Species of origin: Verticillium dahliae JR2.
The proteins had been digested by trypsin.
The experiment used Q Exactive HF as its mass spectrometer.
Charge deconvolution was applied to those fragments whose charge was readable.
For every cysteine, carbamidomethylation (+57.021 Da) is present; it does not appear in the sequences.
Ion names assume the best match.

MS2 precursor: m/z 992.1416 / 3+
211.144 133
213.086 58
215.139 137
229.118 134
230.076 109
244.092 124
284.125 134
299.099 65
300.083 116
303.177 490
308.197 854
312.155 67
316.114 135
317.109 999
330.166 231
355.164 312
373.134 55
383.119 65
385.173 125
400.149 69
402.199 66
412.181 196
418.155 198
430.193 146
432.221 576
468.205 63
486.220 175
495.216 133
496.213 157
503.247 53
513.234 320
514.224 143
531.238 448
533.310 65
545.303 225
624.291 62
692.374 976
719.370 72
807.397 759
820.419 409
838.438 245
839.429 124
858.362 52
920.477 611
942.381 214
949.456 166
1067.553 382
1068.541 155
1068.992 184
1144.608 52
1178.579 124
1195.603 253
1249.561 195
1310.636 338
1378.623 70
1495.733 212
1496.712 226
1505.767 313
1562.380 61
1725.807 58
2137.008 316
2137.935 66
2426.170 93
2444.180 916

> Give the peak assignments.
303.177 -> y2 +QR, 432.221 -> y3 +E, 545.303 -> y4 +I, 692.374 -> y5 +F, 807.397 -> y6 +D, 920.477 -> y7 +L, 1067.553 -> y8 +F, 1195.603 -> y9 +Q, 1310.636 -> y10 +D, 1495.733 -> y13 +GGA, 1725.807 -> y15 +TE, 2137.008 -> y20, 1068.992 -> y20^2, 2444.180 -> y23 +PPL, 317.109 -> b3 +SND, 430.193 -> b4 +L, 531.238 -> b5 +T, 838.438 -> b8 +PPL, 1178.579 -> y9-NH3, 2426.170 -> y23-H2O, 299.099 -> b3-H2O, 300.083 -> b3-NH3, 412.181 -> b4-H2O, 513.234 -> b5-H2O, 820.419 -> b8-H2O, 402.199 -> a4, 503.247 -> a5, 211.144 -> int PL, 215.139 -> int LT, 229.118 -> int DL, 230.076 -> int ND, 244.092 -> int DQ, 308.197 -> int PPL, 312.155 -> int DLT-H2O, 330.166 -> int DLT, 533.310 -> int PPLPGA

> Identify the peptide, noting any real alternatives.
SNDLTPPLPGAGETEGGADQFLDFIEQR
Confidence in the match: firm, 99%

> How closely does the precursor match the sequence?
By calculation the m/z is 992.1403, which means an error of +1.3 ppm.